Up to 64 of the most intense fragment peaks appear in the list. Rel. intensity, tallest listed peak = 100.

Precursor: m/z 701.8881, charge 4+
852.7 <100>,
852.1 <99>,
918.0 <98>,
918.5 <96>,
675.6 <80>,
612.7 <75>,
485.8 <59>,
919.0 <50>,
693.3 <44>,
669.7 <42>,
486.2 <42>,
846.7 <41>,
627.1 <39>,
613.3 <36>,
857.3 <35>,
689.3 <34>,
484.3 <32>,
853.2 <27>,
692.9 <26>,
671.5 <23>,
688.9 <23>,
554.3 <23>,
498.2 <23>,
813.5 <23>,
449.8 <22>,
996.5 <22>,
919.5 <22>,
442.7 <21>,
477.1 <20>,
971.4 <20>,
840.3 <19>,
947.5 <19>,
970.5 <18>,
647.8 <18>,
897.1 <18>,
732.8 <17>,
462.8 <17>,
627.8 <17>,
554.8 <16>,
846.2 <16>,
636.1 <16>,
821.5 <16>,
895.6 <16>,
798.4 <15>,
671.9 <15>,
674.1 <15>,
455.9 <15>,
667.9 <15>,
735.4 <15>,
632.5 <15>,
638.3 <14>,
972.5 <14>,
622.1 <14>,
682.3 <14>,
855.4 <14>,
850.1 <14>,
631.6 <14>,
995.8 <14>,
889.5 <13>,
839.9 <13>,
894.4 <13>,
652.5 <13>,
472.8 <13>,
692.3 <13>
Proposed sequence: LHTYRDAIPTQSVLTITSNVVYGKK (fairly confident)
Modifications: none | Elemental formula: C126H206N34O38 | Calculated mass: 2803.5232 Da | Error: +0.0 ppm | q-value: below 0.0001 | Protein match: Formate acetyltransferase 1 (pflB, P09373) | Neutral mass: 2803.523 Da | Stretches of unproven order: L1-H2, T3-A7, P9-S12, V13-L14, T15-T17, S18-N19, V20-K25
Peak annotations: 693.3 (y(6)), 894.4 (y(8)), 918.0 (y(17)^2+), 612.7 (y(17)^3+), 852.1 (y(23)^3+), 857.3 (b(7)), 970.5 (b(8)), 485.8 (b(8)^2+), 692.3 (b(12)^2+), 798.4 (b(14)^2+)

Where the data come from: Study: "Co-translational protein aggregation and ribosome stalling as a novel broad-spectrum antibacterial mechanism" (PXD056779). Source species: Escherichia coli. Digested with trypsin. Acquisition instrument: LTQ Orbitrap Elite. Fragment masses are of low resolution, good to about 0.5 m/z.